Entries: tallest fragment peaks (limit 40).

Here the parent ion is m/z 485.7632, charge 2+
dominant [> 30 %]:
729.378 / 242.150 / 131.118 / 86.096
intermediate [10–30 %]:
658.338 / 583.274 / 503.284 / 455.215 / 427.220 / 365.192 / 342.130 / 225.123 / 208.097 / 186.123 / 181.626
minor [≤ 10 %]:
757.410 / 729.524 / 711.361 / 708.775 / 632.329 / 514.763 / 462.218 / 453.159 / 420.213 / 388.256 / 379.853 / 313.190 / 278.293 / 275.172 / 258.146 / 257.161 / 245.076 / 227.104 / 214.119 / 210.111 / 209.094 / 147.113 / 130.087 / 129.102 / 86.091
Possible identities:
- LQPEDLQK [99%]
PTMs: none | Chemical formula: C42H71N11O15 | Monoisotopic mass: 969.5131 Da | Precursor error: -1.3 ppm | Bond coverage: 6 of 7 | Precursor neutral mass: 969.512 Da
Annotated peaks:
147.113 y1
275.172 y2
388.256 y3
503.284 y4
632.329 y5
729.378 y6
365.192 y6²⁺
242.150 b2
583.274 b5
129.102 y1-H2O
130.087 y1-NH3
257.161 y2-H2O
258.146 y2-NH3
711.361 y6-H2O
420.213 y7-H2O²⁺
225.123 b2-NH3
209.094 internal PE-H2O
227.104 internal PE
245.076 internal ED
342.130 internal PED
455.215 internal PEDL
86.096 L/I immonium

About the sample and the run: The analysed material came from Arabidopsis thaliana. The sample: genotype: DCS1 overexpression (YFP tag); treatment: immunoprecipitation bait DCS1 (YFP tag). Digestion enzyme: trypsin. Precursors were fragmented using HCD; instrument: Orbitrap Fusion.